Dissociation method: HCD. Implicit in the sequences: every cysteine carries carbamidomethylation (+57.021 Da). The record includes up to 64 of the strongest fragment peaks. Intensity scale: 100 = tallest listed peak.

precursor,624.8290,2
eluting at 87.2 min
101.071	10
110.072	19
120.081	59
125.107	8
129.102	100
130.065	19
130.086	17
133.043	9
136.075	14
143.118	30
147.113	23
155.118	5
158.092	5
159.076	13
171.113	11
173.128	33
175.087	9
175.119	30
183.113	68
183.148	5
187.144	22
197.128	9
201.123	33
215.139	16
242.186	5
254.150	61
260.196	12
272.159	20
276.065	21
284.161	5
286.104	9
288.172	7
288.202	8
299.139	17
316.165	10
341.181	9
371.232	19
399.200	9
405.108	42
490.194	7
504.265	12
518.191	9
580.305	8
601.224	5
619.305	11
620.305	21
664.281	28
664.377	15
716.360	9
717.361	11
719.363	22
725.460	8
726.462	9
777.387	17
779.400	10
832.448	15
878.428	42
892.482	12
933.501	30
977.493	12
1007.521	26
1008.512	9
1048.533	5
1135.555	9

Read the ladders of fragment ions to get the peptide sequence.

The precursor's neutral mass is 1247.643 Da, given m/z 624.8290 and charge 2+.

Starting from water plus a proton (19.018), the y series reads from the C-terminus:
y1 147.113: +128.095 = K
y2 260.196: +113.083 = L/I
y4 504.265: +244.069 = possibly D + E, or M(+15.99) + P (order not shown)
y6 777.387: +273.122 = possibly C(+57.02) + L/I, or S + W (order not shown)
y7 878.428: +101.041 = T
y8 977.493: +99.065 = V
y9 1048.533: +71.040 = A
y10 1135.555: +87.022 = S
End of the y ladder to MH+: 113.10 = L/I

The b ions, taken from the N-terminus, build up from a proton (1.007):
b2 201.123: +200.116 = possibly L/I + S, or T + V (order not shown)
b3 272.159: +71.036 = A
b4 371.232: +99.073 = V

From these steps alone: LSAVT[273.122 Da][244.069 Da]LK. I and L are not distinguished.

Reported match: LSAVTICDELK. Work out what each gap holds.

IC(+57.02) accounts for the 273.122 gap (calc. 273.115).
DE accounts for the 244.069 gap (calc. 244.070).
The peptide's calculated mass is 1247.643 Da.

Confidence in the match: 99%
Peak annotations: {"y1-H2O": 129.102, "y1-NH3": 130.086, "imm C(cam)": 133.043, "y1": 147.113, "a2": 173.128, "b2-H2O": 183.113, "b2": 201.123, "y2-H2O": 242.186, "b3-H2O": 254.150, "y2": 260.196, "b3": 272.159, "b4": 371.232, "internal CDE": 405.108, "internal TICD": 490.194, "y4": 504.265, "internal ICDE": 518.191, "y6": 777.387, "y7": 878.428, "y8": 977.493, "y9": 1048.533, "y10": 1135.555}